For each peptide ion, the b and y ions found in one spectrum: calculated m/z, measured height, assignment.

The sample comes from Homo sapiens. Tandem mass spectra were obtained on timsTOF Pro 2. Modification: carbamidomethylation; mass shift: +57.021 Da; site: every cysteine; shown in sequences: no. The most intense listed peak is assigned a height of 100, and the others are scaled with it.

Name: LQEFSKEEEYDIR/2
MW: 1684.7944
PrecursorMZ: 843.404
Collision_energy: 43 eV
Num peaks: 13
242.150 82 b2
288.203 61 y2
371.193 57 b3
403.230 95 y3
605.293 26 b5
695.336 49 y5
824.378 100 y6
953.421 69 y7
1081.516 74 y8
1168.548 13 y9
1315.616 38 y10
1398.606 60 b11
1444.659 36 y11

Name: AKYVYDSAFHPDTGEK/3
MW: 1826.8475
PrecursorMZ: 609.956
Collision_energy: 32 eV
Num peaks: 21
333.177 11 y3
363.203 13 b3
434.225 43 y4
462.271 21 b4
544.754 12 y10^2+
591.783 14 b10^2+
602.267 5 y11^2+
625.334 6 b5
646.304 100 y6
683.799 28 y12^2+
697.822 18 b12^2+
733.333 31 y13^2+
740.361 29 b6
776.857 19 b14^2+
783.363 24 y7
814.865 32 y14^2+
930.432 30 y8
1001.469 5 y9
1088.501 22 y10
1203.528 24 y11
1366.591 6 y12

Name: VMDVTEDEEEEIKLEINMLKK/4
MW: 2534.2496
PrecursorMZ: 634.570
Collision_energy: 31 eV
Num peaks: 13
346.143 18 b3
373.733 68 y6^2+
519.332 28 y4
558.844 39 y9^2+
633.375 86 y5
679.907 37 y11^2+
744.429 38 y12^2+
746.459 30 y6
930.985 21 y15^2+
988.586 9 y8
995.506 100 y16^2+
1046.030 77 y17^2+
1153.078 94 y19^2+

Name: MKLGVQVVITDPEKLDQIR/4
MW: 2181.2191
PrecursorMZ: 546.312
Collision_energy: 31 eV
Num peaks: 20
386.737 100 y6^2+
416.262 70 y3
451.259 36 y7^2+
499.785 42 y8^2+
529.317 24 b5
531.289 8 y4
557.299 36 y9^2+
607.822 22 y10^2+
644.373 32 y5
657.375 15 b6
664.364 58 y11^2+
713.899 24 y12^2+
756.444 37 b7
763.433 39 y13^2+
772.468 18 y6
855.512 19 b8
901.510 17 y7
998.563 35 y8
1004.561 8 b18^2+
1214.638 16 y10

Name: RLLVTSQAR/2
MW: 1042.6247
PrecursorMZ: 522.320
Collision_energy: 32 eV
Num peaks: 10
374.215 17 y3
383.277 100 b3
482.345 70 b4
562.294 95 y5
661.363 44 y6
670.425 39 b6
774.447 32 y7
798.483 39 b7
869.520 58 b8
887.531 73 y8